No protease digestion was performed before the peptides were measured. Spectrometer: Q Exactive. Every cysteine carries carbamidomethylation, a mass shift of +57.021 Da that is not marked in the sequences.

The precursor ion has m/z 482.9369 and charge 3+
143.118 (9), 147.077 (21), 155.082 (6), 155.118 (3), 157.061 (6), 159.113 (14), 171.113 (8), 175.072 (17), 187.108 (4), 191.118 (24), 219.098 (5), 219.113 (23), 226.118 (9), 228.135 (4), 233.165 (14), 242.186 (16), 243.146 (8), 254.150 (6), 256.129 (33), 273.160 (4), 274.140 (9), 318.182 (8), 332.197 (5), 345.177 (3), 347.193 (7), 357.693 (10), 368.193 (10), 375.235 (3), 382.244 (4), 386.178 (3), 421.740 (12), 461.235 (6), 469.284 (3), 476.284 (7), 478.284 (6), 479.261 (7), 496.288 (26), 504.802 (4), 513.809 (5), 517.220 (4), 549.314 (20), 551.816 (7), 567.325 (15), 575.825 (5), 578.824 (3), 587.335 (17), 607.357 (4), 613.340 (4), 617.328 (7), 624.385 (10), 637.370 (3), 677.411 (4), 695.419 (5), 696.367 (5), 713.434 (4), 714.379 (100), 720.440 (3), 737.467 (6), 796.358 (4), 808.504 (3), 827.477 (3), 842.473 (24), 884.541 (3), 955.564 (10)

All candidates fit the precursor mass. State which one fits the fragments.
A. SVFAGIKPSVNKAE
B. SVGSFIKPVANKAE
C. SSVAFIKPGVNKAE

C, peptide SSVAFIKPGVNKAE. Count of matched b and y ions: 4 for A, 4 for B and 15 for C.

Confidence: 99%
Ion assignments: [(714.379, "y7+"), (256.129, "b3-H2O+"), (496.288, "internal-PGVNK"), (191.118, "internal-AF-CO"), (842.473, "y8+"), (219.113, "internal-AF"), (147.077, "a2+"), (175.072, "b2+"), (587.335, "y11++"), (242.186, "internal-IK"), (567.325, "internal-PGVNKA"), (159.113, "internal-SV-CO"), (421.740, "y8++"), (368.193, "internal-PGVN"), (955.564, "y9+"), (357.693, "y7++"), (274.140, "b3+"), (143.118, "internal-VA-CO"), (171.113, "internal-VA"), (318.182, "internal-VAF"), (243.146, "internal-NK"), (347.193, "y3+"), (551.816, "y10++"), (617.328, "y6+"), (461.235, "y4+"), (478.284, "y9++"), (254.150, "internal-PGV"), (157.061, "b2-H2O+"), (155.082, "internal-PG"), (696.367, "y7-H2O+"), (332.197, "internal-AFI"), (219.098, "y2+"), (382.244, "internal-KPGV"), (187.108, "internal-SV"), (345.177, "b4+"), (578.824, "y11-NH3++")]